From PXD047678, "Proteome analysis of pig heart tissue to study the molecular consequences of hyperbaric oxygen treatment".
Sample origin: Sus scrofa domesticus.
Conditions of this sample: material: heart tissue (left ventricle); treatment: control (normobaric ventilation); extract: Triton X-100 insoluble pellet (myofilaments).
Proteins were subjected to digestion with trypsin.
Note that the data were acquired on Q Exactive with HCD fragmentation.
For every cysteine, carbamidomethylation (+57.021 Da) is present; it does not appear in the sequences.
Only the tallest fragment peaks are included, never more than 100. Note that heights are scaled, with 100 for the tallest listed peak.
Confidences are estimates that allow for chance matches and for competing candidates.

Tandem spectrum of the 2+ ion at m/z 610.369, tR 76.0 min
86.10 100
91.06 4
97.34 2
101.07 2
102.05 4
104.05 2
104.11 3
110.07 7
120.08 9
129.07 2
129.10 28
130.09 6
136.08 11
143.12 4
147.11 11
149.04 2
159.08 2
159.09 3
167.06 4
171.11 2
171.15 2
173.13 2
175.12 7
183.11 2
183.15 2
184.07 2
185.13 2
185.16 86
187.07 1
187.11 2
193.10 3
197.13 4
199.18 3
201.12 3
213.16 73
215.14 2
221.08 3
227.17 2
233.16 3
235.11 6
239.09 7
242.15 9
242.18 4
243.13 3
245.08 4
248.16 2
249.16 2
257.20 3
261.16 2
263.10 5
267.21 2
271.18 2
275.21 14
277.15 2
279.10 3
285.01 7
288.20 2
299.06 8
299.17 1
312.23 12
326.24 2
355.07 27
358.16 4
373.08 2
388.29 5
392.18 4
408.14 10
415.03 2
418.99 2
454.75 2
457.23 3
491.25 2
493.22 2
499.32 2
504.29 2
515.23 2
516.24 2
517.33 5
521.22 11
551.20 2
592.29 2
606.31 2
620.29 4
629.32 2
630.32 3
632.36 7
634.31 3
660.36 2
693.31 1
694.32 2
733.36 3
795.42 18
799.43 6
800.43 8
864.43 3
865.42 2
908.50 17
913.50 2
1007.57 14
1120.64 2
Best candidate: VLVLYDELKK, uncertain / VLVLYDEIKK, uncertain
Fragment ions under the best match:
y1+ 147.11
y2+ 275.21
y3+ 388.29
y4+ 517.33
y5+ 632.36
y6+ 795.42
y7+ 908.50
y7++ 454.75
y8+ 1007.57
y8++ 504.29
b2+ 213.16
b3+ 312.23
y1-H2O+ 129.10
y1-NH3+ 130.09
y2-H2O+ 257.20
y4-H2O+ 499.32
a2+ 185.16
int. EL-CO 215.14
int. LK 242.18
int. EL 243.13
int. DE 245.08
int. LY-CO 249.16
int. LY 277.15
int. YD 279.10
int. LVL 326.24
int. DEL 358.16
int. LYD 392.18
int. YDE 408.14
int. VLYD 491.25
int. LYDE 521.22
immonium L/I 86.10
immonium E 102.05
immonium Y 136.08